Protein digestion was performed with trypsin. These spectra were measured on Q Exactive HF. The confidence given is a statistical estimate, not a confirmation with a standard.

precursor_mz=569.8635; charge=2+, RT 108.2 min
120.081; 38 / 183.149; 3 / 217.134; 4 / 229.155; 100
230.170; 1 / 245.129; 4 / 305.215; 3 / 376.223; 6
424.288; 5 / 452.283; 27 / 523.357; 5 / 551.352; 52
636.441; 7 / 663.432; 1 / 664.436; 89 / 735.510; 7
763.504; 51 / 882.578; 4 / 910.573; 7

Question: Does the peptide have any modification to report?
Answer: Yes, modified as follows: a TMTpro tag on the N-terminus.

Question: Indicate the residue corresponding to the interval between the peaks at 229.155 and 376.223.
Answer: The spacing of 147.068 matches phenylalanine (F), whose residue mass is 147.068.

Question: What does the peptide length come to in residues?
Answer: Residue count: 7.

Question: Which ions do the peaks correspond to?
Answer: 229.155 y2, 376.223 y3, 452.283 b1, 551.352 b2, 664.436 b3, 763.504 b4, 910.573 b5, 424.288 a1, 523.357 a2, 636.441 a3, 735.510 a4, 882.578 a5, 217.134 int. FP-CO, 245.129 int. FP, 120.081 imm F, 305.215 whole tag

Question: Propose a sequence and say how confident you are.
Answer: {"(tmtpro)-FVLVFPL": "highly likely"}

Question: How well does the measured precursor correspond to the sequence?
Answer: The theoretical value, m/z 569.8634, yields a relative error of +0.2 ppm.